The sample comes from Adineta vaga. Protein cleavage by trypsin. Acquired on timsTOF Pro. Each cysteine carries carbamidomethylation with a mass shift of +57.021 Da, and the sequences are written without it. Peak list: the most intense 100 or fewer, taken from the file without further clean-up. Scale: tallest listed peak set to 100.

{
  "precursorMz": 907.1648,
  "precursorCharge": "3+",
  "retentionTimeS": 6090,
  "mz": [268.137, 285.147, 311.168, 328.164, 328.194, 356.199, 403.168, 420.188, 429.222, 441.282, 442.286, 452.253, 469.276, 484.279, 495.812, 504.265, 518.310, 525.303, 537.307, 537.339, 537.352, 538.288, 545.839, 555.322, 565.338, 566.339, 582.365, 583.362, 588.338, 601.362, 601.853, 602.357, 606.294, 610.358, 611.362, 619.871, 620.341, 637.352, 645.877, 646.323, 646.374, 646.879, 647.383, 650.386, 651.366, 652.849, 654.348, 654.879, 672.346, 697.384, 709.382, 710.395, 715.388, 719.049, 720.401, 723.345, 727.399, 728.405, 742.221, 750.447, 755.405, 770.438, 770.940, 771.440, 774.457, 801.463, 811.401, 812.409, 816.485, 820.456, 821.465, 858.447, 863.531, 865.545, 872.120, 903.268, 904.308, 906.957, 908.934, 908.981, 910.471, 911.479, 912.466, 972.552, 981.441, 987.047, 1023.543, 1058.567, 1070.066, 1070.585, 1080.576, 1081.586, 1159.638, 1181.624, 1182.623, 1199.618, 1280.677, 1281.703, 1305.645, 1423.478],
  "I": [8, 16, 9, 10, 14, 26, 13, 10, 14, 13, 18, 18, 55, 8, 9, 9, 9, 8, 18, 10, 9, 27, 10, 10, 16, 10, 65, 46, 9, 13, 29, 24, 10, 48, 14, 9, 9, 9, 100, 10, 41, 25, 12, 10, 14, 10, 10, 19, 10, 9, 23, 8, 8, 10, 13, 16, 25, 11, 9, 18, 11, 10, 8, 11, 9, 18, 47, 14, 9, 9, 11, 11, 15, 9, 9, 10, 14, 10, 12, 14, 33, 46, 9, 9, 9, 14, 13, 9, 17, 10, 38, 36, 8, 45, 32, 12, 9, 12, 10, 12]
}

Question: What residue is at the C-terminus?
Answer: K (lysine).

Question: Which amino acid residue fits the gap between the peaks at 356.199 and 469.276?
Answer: Taking the difference yields 113.077, in agreement with leucine or isoleucine (L/I), residue mass 113.084.

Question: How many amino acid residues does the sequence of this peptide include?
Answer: It contains 26 residues.

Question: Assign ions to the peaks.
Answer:
356.199,b_4
441.282,a_5
452.253,b_5-NH3
469.276,b_5
538.288,y_4
565.338,b_6-NH3
566.339,b_6-NH3 isotope
582.365,b_6
651.366,y_5
750.447,b_8
811.401,y_6
812.409,y_6 isotope
863.531,b_9
910.471,y_7
1023.543,y_8
1080.576,y_9
1081.586,y_9 isotope
1181.624,y_10
1182.623,y_10 isotope
1280.677,y_11

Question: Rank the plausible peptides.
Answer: IAGNIIPAIATTTAMVTGLVCLEVYK, probability 99%

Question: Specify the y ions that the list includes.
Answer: y4, y5, y6, y7, y8, y9, y10 and y11.

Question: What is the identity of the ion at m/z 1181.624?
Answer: The peak at m/z 1181.624 is the ion y_10, which here means the last 10 residues (TGLVCLEVYK), charge 1+.

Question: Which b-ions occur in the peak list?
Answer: b4, b5, b6, b8 and b9.